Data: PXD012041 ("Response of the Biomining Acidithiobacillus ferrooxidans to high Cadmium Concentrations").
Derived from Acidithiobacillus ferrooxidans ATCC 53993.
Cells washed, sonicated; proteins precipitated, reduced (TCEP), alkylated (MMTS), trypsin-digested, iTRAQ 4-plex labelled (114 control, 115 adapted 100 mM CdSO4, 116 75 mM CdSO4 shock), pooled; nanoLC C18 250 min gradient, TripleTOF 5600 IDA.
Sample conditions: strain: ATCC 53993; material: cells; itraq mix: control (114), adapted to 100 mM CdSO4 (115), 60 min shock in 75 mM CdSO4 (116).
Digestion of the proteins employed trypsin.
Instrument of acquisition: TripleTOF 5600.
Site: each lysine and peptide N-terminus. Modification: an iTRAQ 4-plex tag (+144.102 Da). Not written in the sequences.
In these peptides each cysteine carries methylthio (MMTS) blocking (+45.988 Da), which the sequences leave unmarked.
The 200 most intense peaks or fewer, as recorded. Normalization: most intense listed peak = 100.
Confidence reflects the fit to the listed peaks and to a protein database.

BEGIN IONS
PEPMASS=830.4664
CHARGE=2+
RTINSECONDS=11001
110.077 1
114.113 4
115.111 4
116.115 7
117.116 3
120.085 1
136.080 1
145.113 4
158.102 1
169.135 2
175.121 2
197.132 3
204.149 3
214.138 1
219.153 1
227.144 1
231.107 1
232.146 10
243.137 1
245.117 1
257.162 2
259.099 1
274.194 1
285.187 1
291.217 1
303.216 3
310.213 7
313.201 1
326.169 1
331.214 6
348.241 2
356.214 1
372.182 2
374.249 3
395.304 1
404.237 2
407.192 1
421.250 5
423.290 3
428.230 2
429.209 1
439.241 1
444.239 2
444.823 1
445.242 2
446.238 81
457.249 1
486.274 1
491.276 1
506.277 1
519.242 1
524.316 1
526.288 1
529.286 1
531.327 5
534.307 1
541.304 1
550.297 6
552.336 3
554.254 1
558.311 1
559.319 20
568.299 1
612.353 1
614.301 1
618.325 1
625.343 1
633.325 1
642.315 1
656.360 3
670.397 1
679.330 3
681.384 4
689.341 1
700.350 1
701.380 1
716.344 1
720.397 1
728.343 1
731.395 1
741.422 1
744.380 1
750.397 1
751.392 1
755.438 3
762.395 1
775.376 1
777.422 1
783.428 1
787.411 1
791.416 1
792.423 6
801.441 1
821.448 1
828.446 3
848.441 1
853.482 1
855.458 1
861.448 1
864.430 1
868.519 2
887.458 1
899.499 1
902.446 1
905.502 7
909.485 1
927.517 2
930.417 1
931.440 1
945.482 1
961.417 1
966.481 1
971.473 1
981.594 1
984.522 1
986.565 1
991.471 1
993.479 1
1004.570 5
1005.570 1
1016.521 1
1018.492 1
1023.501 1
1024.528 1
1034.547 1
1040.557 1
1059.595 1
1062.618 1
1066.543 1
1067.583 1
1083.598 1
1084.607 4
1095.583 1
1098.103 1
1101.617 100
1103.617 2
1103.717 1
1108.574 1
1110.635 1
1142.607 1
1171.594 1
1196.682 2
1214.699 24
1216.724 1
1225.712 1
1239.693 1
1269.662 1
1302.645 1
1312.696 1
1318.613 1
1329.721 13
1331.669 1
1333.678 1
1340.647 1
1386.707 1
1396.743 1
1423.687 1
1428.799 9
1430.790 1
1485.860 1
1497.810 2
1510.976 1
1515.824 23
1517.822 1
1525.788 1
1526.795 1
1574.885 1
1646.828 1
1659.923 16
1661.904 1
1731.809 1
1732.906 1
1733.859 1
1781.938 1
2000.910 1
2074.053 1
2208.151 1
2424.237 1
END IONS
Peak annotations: y1 +R at 175.12, y3 +FV at 421.25, y4 +E at 550.30, y5 +E at 679.33, y6 +I at 792.42, y7 +L at 905.50, y8 +V at 1004.57, y9 +P at 1101.62, y10 +I at 1214.70, y11 +D at 1329.72, y12 +V at 1428.80, b2 +SV at 331.21, b3 +D at 446.24, b4 +I at 559.32, b6 +PV at 755.44, b7 +L at 868.52, b8 +I at 981.59, b9 +E at 1110.64, b10 +E at 1239.69, y2-NH3 at 257.16, y3-NH3 at 404.24, y8-H2O at 986.57, y9-H2O at 1083.60, y9-NH3 at 1084.61, y10-H2O at 1196.68, y11-NH3 at 1312.70, y11-H2O++ at 656.36, b2-H2O at 313.20, b3-H2O at 428.23, b4-H2O at 541.30, a1 at 204.15, a2 at 303.22, precursor at 1659.92, internal IPV at 310.21, internal DIP at 326.17, internal LIE at 356.21, internal IPVL at 423.29, internal IEEF at 519.24, internal PVLIE at 552.34, reporter ion at 114.11, reporter ion at 115.11, reporter ion at 116.12, reporter ion at 117.12, y8 13C at 1005.57
Plausible peptides:
1. SVDIPVLIEEFVR (99%)
Modifications: only the fixed ones | Formula: C74[13C]3H126N17[15N]O22 | Calculated monoisotopic mass: 1658.9365 Da | Precursor error: -11.0 ppm | Bond coverage: 11 of 12 | Protein: Sigma-54-dependent Fis family transcriptional regulator (DN052_12855, A0A2W1K1L6) | Position in protein: 313-325 | Precursor neutral mass: 1658.918 Da | Order not shown by the fragments: F11-V12